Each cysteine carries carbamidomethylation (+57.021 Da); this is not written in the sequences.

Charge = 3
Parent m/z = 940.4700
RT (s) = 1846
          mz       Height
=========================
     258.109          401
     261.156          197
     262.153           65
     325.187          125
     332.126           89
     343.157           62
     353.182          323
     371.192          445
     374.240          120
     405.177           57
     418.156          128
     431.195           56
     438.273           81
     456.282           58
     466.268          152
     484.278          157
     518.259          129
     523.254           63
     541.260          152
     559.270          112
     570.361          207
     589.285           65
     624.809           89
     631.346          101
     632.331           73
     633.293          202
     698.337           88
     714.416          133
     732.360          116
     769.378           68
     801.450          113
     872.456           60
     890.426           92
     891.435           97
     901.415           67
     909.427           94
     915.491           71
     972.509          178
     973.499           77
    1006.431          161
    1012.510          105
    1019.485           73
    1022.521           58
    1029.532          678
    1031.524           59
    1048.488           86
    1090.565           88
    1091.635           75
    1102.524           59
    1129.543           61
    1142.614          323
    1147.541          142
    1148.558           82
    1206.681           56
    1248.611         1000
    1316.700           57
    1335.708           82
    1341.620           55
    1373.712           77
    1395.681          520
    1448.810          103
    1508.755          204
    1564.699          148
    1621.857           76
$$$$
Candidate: ALDGTTPMNFVSTNDIIGGNSGSPVINK
Confidence: 0.99
PTMs: none
Formula: C120H195N33O43S
Error: +2.6 ppm
Matched intensity: 34%
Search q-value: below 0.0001
Source protein: Dipeptidyl-peptidase (BHS09_18610, A0AAE6G0V8)
Species: Myxococcus xanthus
Order taken from the database: A1-T6, P7-N9, S12-D15, G22-S23, P24-V25, N27-K28
Labelled peaks:
* 261.16 = y2
* 374.24 = y3
* 418.16 = internal STND
* 431.20 = internal TTPM
* 456.28 = y4-NH3
* 541.26 = b6-H2O
* 559.27 = b6
* 570.36 = y5
* 589.29 = internal PMNFV
* 714.42 = y7
* 801.45 = y8
* 901.42 = b9
* 915.49 = y9
* 972.51 = y10
* 1012.51 = y11-NH3
* 1029.53 = y11
* 1048.49 = b10
* 1129.54 = b11-H2O
* 1142.61 = y12
* 1147.54 = b11
* 1564.70 = b15

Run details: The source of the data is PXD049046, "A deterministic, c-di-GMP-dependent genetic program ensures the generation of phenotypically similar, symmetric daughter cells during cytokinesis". Taxon: Myxococcus xanthus. The sample: material: cells; treatment: biotin 100 µM and cephalexin 35 µg/ml; time: 4 h; medium: 1% CTT liquid medium; extract: streptavidin enrichment of biotinylated proteins, on-bead tryptic digest. The peptides result from digestion with trypsin. Instrument: Orbitrap Exploris 480; fragmentation: HCD.